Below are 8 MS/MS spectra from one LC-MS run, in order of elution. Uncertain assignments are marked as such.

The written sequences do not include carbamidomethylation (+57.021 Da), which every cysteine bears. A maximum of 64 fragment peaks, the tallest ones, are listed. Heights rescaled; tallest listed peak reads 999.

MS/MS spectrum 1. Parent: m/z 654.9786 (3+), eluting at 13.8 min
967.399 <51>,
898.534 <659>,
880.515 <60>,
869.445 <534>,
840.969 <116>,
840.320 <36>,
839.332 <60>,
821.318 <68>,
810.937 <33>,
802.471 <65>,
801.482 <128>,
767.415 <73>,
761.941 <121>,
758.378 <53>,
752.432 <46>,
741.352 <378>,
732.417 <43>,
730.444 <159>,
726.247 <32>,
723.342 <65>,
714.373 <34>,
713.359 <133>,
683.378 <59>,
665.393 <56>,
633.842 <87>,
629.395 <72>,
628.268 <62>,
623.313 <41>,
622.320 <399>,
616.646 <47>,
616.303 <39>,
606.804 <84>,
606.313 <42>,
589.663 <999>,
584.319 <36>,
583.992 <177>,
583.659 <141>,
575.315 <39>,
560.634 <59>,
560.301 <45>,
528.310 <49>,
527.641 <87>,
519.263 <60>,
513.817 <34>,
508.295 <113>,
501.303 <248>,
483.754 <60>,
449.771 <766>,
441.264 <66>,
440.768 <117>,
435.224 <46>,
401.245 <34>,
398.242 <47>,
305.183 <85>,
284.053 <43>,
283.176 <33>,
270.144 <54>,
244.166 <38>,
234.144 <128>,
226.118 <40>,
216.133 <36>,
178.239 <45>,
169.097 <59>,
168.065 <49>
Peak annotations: 801.482 [y7], 401.245 [y7++], 898.534 [y8 +P], 449.771 [y8++], 216.133 [b2 +SK], 440.768 [y8-H2O++]
Sequence: SKPDDDYEDPKDVQAIK, good
Matched intensity: 22%
Backbone bonds with an ion: 3 of 16
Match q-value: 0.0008

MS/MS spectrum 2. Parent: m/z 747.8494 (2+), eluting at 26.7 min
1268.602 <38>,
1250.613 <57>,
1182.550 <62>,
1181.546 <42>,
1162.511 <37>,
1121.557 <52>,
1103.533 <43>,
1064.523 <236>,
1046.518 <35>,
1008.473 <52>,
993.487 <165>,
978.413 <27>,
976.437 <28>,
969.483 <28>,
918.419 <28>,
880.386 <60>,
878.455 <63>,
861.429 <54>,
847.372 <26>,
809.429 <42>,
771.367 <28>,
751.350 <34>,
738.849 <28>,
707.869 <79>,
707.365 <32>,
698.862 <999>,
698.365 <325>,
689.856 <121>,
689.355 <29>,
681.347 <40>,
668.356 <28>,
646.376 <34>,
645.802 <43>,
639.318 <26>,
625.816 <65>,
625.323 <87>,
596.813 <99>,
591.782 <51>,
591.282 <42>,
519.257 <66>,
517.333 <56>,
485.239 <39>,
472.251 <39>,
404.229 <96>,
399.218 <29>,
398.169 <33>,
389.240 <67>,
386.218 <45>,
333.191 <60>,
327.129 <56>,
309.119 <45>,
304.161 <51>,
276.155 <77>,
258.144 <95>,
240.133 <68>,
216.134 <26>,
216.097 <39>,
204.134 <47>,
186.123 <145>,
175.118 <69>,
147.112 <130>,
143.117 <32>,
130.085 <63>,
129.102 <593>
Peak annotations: 147.112 [y1 +K], 276.155 [y2 +E], 389.240 [y3 +L], 517.333 [y4 +K], 646.376 [y5 +E], 809.429 [y6 +Y], 976.437 [y7 +S(ph)], 1162.511 [y9 +AD], 645.802 [y10++ +K], 333.191 [b3 +FGK], 404.229 [b4 +A], 519.257 [b5 +D], 129.102 [y1-H2O], 130.085 [y1-NH3], 258.144 [y2-H2O], 878.455 [y7-H3PO4], 993.487 [y8-H3PO4], 1064.523 [y9-H3PO4], 596.813 [y10-H3PO4++], 625.323 [y11-H3PO4++], 386.218 [b4-H2O], 751.350 [b7-H3PO4], 880.386 [b8-H3PO4], 1008.473 [b9-H3PO4], 1121.557 [b10-H3PO4], 1250.613 [b11-H3PO4], 698.862 [parent-H3PO4++], 738.849 [parent-H2O++], 186.123 [int(GK)]
Sequence: FGKADS(ph)YEKLEK, firm
Matched intensity: 66%
Backbone bonds with an ion: 10 of 11
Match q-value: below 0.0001

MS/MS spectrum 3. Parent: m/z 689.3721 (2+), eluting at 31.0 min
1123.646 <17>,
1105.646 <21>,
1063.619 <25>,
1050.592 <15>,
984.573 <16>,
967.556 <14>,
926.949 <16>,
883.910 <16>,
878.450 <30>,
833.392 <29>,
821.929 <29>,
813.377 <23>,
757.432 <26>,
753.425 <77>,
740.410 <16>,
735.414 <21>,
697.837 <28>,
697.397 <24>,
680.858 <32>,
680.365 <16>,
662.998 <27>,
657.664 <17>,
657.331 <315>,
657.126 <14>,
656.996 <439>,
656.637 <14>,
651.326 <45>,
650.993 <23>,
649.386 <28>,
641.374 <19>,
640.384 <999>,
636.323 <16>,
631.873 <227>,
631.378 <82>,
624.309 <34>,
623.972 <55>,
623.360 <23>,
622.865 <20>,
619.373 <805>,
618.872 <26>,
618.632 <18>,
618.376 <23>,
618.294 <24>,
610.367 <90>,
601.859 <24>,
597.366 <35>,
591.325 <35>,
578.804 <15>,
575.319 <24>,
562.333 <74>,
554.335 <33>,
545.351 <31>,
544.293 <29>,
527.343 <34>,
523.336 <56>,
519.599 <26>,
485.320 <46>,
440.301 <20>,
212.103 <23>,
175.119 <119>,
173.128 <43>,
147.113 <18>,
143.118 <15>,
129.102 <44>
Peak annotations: 175.119 [y1 +R], 545.351 [y4 +TIR], 757.432 [y6 +PD], 440.301 [b4], 833.392 [b7 +T(ph)PD], 527.343 [y4-H2O], 740.410 [y6-NH3], 523.336 [b5-H3PO4], 735.414 [b7-H3PO4], 1105.646 [b10-H3PO4], 143.118 [a2], 640.384 [parent-H3PO4++], 680.365 [parent-H2O++], 680.858 [parent-NH3++]
Sequence: GILRT(ph)PDTIRR, good
Matched intensity: 31%
Backbone bonds with an ion: 4 of 10
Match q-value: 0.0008

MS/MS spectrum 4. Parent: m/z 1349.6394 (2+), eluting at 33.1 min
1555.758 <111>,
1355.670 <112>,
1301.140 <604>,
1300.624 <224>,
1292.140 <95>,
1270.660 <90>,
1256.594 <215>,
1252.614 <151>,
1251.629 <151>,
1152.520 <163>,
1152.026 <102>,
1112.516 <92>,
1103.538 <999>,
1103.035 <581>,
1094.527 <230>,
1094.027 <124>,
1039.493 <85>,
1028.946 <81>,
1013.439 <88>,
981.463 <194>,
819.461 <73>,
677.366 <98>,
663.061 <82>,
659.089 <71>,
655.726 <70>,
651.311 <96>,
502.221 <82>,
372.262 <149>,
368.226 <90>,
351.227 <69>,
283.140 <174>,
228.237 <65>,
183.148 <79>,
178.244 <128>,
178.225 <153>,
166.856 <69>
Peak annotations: 372.262 [y3 +KPK], 1256.594 [y13], 1355.670 [y14 +V], 1152.026 [y23++], 283.140 [b4], 677.366 [b8], 1103.035 [y23-H3PO4++], 1103.538 [y23-H3PO4++ 13C], 1152.520 [y23++ 13C]
Sequence: GGAPLPPSGS(ph)KDQAVGAGGEFGGHDKPK, tentative or GGAPLPPS(ph)GSKDQAVGAGGEFGGHDKPK, speculative
Same sequence; the site is what is uncertain.

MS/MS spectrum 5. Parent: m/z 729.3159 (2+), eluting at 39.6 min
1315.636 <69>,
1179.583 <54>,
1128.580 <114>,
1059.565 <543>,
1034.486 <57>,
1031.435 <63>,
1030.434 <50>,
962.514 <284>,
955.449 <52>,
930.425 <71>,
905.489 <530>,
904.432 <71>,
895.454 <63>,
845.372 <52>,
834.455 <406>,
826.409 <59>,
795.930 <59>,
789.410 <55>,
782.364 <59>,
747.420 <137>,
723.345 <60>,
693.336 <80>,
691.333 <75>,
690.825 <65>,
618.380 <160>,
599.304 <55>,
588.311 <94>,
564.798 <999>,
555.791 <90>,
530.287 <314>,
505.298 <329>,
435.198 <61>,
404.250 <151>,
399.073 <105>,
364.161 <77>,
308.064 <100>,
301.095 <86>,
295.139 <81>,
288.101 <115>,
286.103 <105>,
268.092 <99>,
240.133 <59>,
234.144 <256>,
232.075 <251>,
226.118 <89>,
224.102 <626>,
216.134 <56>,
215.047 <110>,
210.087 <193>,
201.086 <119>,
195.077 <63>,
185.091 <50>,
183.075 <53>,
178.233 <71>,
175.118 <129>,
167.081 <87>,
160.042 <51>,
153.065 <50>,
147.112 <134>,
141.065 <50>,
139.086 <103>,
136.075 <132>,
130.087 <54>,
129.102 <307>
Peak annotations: 147.112 [y1 +K], 234.144 [y2 +S], 404.250 [y4 +GL], 505.298 [y5 +T], 618.380 [y6 +I], 747.420 [y7 +E], 834.455 [y8 +S], 905.489 [y9 +A], 962.514 [y10 +G], 1059.565 [y11 +P], 530.287 [y11++], 232.075 [b2 +AC], 399.073 [b3 +S(ph)], 129.102 [y1-H2O], 130.087 [y1-NH3], 216.134 [y2-H2O], 1128.580 [y12-H3PO4], 564.798 [y12-H3PO4++], 301.095 [b3-H3PO4], 226.118 [int(PGA)]
Sequence: ACS(ph)PGASEITGLSK, good
Matched intensity: 57%
Backbone bonds with an ion: 11 of 13
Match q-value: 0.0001

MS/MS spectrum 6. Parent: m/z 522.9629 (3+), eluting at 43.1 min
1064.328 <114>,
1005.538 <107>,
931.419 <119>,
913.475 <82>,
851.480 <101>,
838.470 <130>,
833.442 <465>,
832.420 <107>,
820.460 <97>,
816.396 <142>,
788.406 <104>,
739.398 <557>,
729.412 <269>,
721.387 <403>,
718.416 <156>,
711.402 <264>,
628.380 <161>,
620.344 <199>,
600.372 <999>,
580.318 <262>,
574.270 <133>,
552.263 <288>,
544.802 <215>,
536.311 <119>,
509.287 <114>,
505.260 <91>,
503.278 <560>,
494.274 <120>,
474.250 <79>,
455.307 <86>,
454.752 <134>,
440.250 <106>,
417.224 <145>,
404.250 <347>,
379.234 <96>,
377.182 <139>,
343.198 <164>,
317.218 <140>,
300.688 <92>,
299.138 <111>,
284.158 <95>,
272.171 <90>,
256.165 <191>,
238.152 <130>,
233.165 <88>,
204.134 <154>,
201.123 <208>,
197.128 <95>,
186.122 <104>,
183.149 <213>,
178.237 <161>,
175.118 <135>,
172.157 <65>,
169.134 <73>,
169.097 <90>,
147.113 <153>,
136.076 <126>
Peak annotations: 147.113 [y1 +K], 204.134 [y2 +G], 317.218 [y3 +L], 404.250 [y4 +S], 600.372 [y6 +PV], 300.688 [y6++], 729.412 [y7 +E], 343.198 [b3 +KVD], 440.250 [b4 +P], 739.398 [b7 +PTT], 838.470 [b8 +V], 186.122 [y2-H2O], 711.402 [y7-H2O], 620.344 [b6-H2O], 721.387 [b7-H2O], 820.460 [b8-H2O], 284.158 [int(PVS)]
Sequence: KVDPPTTVEPVSLGK, firm
Matched intensity: 42%
Backbone bonds with an ion: 9 of 14
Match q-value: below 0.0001

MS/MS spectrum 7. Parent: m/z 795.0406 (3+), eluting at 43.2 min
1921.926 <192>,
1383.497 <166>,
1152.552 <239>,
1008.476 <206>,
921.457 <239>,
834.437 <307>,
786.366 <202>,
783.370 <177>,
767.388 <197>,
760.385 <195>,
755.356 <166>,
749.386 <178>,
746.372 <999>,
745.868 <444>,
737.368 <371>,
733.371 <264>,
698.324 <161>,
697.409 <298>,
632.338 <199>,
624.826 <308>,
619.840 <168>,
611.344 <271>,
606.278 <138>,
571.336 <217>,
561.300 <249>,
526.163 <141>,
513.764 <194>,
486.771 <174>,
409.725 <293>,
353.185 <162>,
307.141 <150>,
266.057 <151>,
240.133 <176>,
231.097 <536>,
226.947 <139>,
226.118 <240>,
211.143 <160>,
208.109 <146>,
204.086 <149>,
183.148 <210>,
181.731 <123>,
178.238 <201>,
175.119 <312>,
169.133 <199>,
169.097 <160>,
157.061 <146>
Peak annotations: 561.300 [y5], 632.338 [y6 +A], 733.371 [y7 +T], 834.437 [y8 +T], 921.457 [y9 +S], 1008.476 [y10 +S], 1152.552 [y12 +GS], 211.143 [b2 +LP], 611.344 [b6], 767.388 [b8-H3PO4], 183.148 [a2]
Sequence: LPVSVDSS(ph)PPTAGSSSTTASNVNK, fair or LPVSVDS(ph)SPPTAGSSSTTASNVNK, speculative or LPVSVDSSPPT(ph)AGSSSTTASNVNK, speculative
Same sequence; the site is what is uncertain.

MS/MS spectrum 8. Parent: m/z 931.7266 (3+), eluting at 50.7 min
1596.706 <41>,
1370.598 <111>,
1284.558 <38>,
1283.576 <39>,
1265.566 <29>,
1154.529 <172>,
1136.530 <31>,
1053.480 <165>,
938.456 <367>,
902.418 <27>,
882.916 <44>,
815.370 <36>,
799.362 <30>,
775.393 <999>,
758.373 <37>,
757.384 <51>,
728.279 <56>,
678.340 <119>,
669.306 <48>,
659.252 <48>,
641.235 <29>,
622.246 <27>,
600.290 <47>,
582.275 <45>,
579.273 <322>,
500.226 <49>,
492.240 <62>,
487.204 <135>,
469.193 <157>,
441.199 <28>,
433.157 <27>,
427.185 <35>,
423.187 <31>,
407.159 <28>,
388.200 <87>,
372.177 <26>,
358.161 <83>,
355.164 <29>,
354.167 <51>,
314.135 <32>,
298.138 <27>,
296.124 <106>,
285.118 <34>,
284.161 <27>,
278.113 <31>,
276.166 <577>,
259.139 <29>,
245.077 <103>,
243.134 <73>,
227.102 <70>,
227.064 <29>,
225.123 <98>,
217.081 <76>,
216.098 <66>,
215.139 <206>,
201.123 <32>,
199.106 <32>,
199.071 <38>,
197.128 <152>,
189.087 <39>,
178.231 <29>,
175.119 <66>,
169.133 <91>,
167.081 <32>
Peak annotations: 175.119 [y1 +R], 276.166 [y2 +T], 492.240 [y4 +TD], 579.273 [y5 +S], 678.340 [y6 +V], 775.393 [y7 +P], 388.200 [y7++], 938.456 [y8 +Y], 1053.480 [y9 +D], 1154.529 [y10 +T], 1283.576 [y11 +E], 1370.598 [y12 +S], 1596.706 [y14 +PE], 243.134 [b2 +EI], 372.177 [b3 +E], 487.204 [b4 +D], 600.290 [b5 +L], 815.370 [b7 +SQ], 902.418 [b8 +S], 259.139 [y2-NH3], 757.384 [y7-H2O], 758.373 [y7-NH3], 1136.530 [y10-H2O], 1265.566 [y11-H2O], 225.123 [b2-H2O], 354.167 [b3-H2O], 469.193 [b4-H2O], 582.275 [b5-H2O], 669.306 [b6-H2O], 215.139 [a2], 169.133 [int(PV-CO)], 189.087 [int(ST)], 197.128 [int(PV)], 199.071 [int(ES-H2O)], 199.106 [int(PE-CO)], 201.123 [int(LS)], 216.098 [int(SQ)], 217.081 [int(ES)], 227.064 [int(ED-H2O)], 227.102 [int(PE)], 245.077 [int(ED)], 284.161 [int(PVS)], 296.124 [int(PES-H2O)], 314.135 [int(PES)], 358.161 [int(IED)], 433.157 [int(SETD)], 659.252 [int(PESETD)]
Sequence: EIEDLSQSQS(ph)PESETDYPVSTDTR, good
Matched intensity: 90%
Backbone bonds with an ion: 18 of 23
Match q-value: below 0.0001

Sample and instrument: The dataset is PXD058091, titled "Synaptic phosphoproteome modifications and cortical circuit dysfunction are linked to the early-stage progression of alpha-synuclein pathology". Sample species: Mus musculus. Mice were injected in the cortex or striatum with mouse alpha-synuclein preformed fibrils (PFFs) or monomeric alpha-synuclein as control to model early synucleinopathy. Phosphoproteomics of sensorimotor cortex homogenates 3 months post-injection compares PFF- versus monomer-injected animals for each injection site. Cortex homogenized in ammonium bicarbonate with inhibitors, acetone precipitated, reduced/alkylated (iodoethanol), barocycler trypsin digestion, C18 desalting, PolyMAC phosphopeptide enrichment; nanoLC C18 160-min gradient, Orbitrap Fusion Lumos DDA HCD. Experimental condition: strain: C57; material: sensorimotor cortex homogenate; treatment: alpha-synuclein preformed fibrils; time: 3 months post-injection; extract: phosphopeptide enrichment (PolyMAC). The digestion used trypsin. Spectra were acquired by HCD fragmentation; the instrument was Orbitrap Fusion Lumos.